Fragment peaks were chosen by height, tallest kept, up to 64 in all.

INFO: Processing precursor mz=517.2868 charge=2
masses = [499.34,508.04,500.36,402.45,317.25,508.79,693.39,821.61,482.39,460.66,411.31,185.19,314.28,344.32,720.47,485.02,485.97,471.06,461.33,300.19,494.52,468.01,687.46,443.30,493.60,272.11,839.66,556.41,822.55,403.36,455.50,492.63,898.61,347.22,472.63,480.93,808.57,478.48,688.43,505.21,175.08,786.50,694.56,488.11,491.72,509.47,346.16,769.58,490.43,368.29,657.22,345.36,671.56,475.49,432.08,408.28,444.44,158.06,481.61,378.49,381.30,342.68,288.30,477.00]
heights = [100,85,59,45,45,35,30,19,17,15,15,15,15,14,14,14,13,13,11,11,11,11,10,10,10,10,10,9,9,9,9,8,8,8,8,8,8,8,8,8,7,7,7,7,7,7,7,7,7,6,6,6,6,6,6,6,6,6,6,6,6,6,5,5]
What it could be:
#1 IVQHLEER(+10), 0.99
Mods: a heavy SILAC label on R8 | Calculated mass: 1032.5592 Da | Error: -0.1 ppm | Matched intensity: 30% | From protein: Uncharacterized protein SAV0385 (SAV0385, P60854) | Residues the ladder does not order: I1-V2, E7-R8
Ions assigned:
508.04 → p-H2O++
402.45 → y(6)-H2O++
693.39 → y(5)
411.31 → y(6)++
185.19 → y(1) or a(2)
314.28 → y(2)
720.47 → b(6)
461.33 → b(4)-NH3
443.30 → y(3)
556.41 → y(4)
347.22 → y(5)++
478.48 → b(4)
694.56 → y(5) isotope

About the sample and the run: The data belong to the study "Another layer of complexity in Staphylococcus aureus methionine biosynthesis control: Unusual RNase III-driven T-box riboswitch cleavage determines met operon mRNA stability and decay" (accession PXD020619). This sample is of Staphylococcus aureus subsp. aureus str. Newman origin. Proteins were digested with trypsin. How were the ions fragmented? By CID. Fragments were measured at unit resolution, so match them within 0.5 m/z.